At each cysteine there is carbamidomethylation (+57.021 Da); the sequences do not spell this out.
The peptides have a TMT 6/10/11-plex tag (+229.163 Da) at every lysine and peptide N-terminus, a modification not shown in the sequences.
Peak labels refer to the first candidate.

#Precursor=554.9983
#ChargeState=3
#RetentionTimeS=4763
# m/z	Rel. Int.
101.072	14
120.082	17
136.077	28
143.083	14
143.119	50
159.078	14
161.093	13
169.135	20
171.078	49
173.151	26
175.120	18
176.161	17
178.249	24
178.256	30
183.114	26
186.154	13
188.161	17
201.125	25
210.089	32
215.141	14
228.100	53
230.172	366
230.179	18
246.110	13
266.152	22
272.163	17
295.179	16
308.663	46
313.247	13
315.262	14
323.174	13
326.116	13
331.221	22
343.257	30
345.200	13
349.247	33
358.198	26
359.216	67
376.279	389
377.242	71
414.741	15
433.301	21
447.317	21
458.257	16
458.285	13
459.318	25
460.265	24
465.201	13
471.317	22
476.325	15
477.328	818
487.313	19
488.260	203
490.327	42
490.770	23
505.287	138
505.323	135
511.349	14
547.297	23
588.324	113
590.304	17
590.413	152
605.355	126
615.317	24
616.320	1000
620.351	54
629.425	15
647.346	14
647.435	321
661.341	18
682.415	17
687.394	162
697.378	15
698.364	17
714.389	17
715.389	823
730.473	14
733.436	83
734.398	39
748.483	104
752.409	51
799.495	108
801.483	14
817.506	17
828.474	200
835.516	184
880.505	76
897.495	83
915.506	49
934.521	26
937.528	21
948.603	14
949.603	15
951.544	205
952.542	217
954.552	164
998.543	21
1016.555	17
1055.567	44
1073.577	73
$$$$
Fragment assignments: 376.279 y1; 477.328 y2; 590.413 y3; 647.435 y4; 748.483 y5; 835.516 y6; 948.603 y7; 359.216 b1; 488.260 b2; 616.320 b3; 715.389 b4; 828.474 b5; 915.506 b6; 1016.555 b7; 1073.577 b8; 459.318 y2-H2O; 629.425 y4-H2O; 730.473 y5-H2O; 817.506 y6-H2O; 697.378 b4-H2O; 698.364 b4-NH3; 897.495 b6-H2O; 998.543 b7-H2O; 1055.567 b8-H2O; 331.221 a1; 460.265 a2; 588.324 a3; 687.394 a4; 159.078 internal TG; 183.114 internal LS-H2O; 201.125 internal LS; 215.141 internal IT; 228.100 internal STG-H2O; 246.110 internal STG; 272.163 internal TGI; 101.072 immonium Q; 230.172 whole tag; 949.603 y7 isotope
Suggested sequence: EEQVLSTGITK
Assignment confidence: 99%
Formula: C67[13C]8H129N15[15N]2O24; Mass error: +7.5 ppm; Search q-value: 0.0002; Protein match: Ribonucleoside-diphosphate reductase (Dhaf_0267, B8G0R6); Position in protein: 939-949; Protein's organism: Desulfitobacterium hafniense; Observed mass: 1661.973 Da; Residues whose order the peaks leave open: none

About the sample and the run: This one is from Desulfitobacterium hafniense DCB-2. Sample details: strain: DCB-2; material: cells; extract: OFF-Gel peptide fraction; fraction: 01. The protease used was trypsin. Spectra from Orbitrap Fusion Lumos, fragmentation method HCD.